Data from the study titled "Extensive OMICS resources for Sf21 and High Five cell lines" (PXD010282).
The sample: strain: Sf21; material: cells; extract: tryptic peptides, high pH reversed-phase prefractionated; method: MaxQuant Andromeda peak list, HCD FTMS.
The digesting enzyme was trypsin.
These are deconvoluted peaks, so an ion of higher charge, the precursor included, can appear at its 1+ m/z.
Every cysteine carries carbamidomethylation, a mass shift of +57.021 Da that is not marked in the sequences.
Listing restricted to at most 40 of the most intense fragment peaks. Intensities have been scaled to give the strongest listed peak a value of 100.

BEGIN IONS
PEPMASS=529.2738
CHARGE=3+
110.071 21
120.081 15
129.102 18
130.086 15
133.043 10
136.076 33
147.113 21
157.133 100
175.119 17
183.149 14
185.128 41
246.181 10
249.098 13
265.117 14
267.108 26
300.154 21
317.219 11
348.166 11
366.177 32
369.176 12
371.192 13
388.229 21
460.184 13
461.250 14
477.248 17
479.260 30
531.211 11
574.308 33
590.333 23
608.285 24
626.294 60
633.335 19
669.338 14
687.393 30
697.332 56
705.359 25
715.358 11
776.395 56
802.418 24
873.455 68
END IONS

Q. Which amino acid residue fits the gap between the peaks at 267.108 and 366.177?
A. The step is 99.069; valine (V) has residue mass 99.068 and matches it.

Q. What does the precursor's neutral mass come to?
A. Neutral mass = 3 × (m/z − 1.00728) = 1584.800 Da.

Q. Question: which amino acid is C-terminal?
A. Lysine, written K.

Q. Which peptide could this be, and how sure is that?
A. {"EHVLM(ox)ALADLCAVK": 0.99}

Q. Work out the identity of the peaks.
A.
mz,ion
157.133,internal-AL-CO
626.294,b5+
776.395,y7+
697.332,b6+
185.128,internal-AL
366.177,b3+
479.260,b4+
267.108,b2+
705.359,y6+
608.285,b5-H2O+
590.333,y5+
110.071,H immonium
147.113,y1+
300.154,internal-LAD
633.335,b6-CH4SO+
129.102,y1-H2O+
477.248,y4+
130.086,y1-NH3+
461.250,b4-H2O+
669.338,a6+
460.184,internal-ADLC
371.192,internal-ALAD
249.098,b2-H2O+
348.166,b3-H2O+
317.219,y3+
246.181,y2+
133.043,C(cam) immonium

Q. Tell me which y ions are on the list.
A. y1, y2, y3, y4, y5, y6 and y7.

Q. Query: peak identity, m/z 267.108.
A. The peak at m/z 267.108 comes from b2+, that is, the first 2 residues (EH), charge 1+.

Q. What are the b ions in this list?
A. b2, b3, b4, b5 and b6.

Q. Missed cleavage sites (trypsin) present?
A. No, none.